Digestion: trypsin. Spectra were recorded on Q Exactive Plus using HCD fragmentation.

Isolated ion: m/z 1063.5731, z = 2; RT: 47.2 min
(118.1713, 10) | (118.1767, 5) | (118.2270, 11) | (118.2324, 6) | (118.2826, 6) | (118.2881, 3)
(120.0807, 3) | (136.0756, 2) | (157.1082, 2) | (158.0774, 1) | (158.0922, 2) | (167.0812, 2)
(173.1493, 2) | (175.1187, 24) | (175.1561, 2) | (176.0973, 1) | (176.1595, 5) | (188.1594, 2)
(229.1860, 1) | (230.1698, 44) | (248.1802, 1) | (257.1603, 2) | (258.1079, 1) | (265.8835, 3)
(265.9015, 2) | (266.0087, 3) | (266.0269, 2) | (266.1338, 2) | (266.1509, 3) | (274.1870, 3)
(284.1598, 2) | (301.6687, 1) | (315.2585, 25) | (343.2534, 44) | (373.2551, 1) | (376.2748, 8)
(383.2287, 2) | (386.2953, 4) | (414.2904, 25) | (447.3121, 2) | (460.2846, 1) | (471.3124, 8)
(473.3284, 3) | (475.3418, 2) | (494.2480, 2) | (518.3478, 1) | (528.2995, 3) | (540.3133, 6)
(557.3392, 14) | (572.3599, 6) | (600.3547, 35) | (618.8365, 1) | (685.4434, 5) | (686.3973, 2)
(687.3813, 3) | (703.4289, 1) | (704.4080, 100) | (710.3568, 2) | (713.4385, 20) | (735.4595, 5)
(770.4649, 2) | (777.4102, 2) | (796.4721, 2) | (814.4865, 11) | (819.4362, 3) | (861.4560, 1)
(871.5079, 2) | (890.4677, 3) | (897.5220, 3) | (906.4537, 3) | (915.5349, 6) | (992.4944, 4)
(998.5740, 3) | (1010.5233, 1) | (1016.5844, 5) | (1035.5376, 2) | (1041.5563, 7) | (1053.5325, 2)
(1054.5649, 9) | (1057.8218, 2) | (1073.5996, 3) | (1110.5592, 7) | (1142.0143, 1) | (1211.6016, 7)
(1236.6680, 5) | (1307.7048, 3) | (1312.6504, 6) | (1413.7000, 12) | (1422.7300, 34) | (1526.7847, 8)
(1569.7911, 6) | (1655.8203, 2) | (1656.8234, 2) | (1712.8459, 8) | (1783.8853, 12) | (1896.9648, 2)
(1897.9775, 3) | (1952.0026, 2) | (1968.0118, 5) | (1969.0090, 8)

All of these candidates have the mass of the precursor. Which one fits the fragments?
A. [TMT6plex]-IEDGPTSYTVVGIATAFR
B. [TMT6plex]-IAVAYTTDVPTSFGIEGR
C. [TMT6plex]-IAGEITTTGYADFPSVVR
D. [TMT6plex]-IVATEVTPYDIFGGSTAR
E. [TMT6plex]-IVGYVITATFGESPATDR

C, which is [TMT6plex]-IAGEITTTGYADFPSVVR. Matched b and y ions per candidate: 4 for A, 6 for B, 31 for C, 4 for D and 4 for E.

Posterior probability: 0.99
Matched peaks:
imm F 120.0807
imm Y 136.0756
y(1)-H2O 157.1082
y(1)-NH3 158.0922
y(1) 175.1187
intact tag 230.1698
y(2)-NH3 257.1603
internal AGE 258.1079
internal PSV-H2O 266.1509
y(2) 274.1870
internal PSV 284.1598
a(1) 315.2585
b(1) 343.2534
y(3) 373.2551
internal PSVV 383.2287
a(2) 386.2953
b(2) 414.2904
y(4) 460.2846
b(3) 471.3124
y(5)-NH3 540.3133
y(5) 557.3392
a(4) 572.3599
b(4) 600.3547
a(5) 685.4434
y(6)-H2O 686.3973
y(6)-NH3 687.3813
y(6) 704.4080
b(5) 713.4385
b(6)-H2O 796.4721
b(6) 814.4865
y(7) 819.4362
y(8) 890.4677
b(7)-H2O 897.5220
b(7) 915.5349
b(8)-H2O 998.5740
b(8) 1016.5844
y(9) 1053.5325
prec-H2O²⁺ 1054.5649
b(9) 1073.5996
y(10) 1110.5592
y(11) 1211.6016
b(10) 1236.6680
b(11) 1307.7048
y(12) 1312.6504
y(13) 1413.7000
b(12) 1422.7300
y(14) 1526.7847
b(13) 1569.7911
y(15) 1655.8203
y(15)+i 1656.8234
y(16) 1712.8459
y(17) 1783.8853
b(17) 1952.0026